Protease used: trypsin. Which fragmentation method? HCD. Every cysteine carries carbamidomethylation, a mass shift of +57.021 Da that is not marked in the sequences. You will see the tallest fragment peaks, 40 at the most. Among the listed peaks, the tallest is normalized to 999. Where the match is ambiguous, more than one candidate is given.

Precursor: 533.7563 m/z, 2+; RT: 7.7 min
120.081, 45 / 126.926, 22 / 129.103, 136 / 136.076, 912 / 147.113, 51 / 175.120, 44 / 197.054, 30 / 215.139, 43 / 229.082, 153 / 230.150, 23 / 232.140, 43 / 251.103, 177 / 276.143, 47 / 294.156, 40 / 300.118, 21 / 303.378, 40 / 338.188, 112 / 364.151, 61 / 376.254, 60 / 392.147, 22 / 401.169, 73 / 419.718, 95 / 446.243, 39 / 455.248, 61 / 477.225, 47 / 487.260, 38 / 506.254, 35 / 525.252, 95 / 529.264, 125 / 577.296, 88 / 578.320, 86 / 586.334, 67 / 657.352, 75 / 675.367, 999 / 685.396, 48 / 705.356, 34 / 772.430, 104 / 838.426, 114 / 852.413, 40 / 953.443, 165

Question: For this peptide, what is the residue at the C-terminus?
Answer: Lysine, i.e. K.

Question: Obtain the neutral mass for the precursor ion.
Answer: 1065.498 Da. Working: subtract the proton mass 1.00728 from the m/z, then multiply by 2.

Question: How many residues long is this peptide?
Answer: The peptide is 9 residues long.

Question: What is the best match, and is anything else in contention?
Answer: [+42.0106]-ADYPSDTKK
Conf.: 99%

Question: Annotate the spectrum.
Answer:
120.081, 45 ? / 126.926, 22 ? / 129.103, 136 y1-H2O / 136.076, 912 Imm-Y / 147.113, 51 y1 / 175.120, 44 ? / 197.054, 30 ? / 215.139, 43 ? / 229.082, 153 b2 / 230.150, 23 int. TK / 232.140, 43 ? / 251.103, 177 ? / 276.143, 47 ? / 294.156, 40 ? / 300.118, 21 int. PSD / 303.378, 40 ? / 338.188, 112 y6(2+) / 364.151, 61 a3 / 376.254, 60 y3 / 392.147, 22 b3 / 401.169, 73 int. PSDT / 419.718, 95 y7(2+) / 446.243, 39 ? / 455.248, 61 ? / 477.225, 47 y8(2+) / 487.260, 38 ? / 506.254, 35 ? / 525.252, 95 ? / 529.264, 125 int. PSDTK / 577.296, 88 ? / 578.320, 86 y5 / 586.334, 67 ? / 657.352, 75 y6-H2O / 675.367, 999 y6 / 685.396, 48 ? / 705.356, 34 ? / 772.430, 104 ? / 838.426, 114 y7 / 852.413, 40 ? / 953.443, 165 y8

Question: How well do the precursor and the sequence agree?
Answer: Using the theoretical m/z of 533.7562, one obtains an error of +0.2 ppm.

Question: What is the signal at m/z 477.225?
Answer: At m/z 477.225 the ion is y8(2+), which denotes the last 8 residues (DYPSDTKK), charge 2+.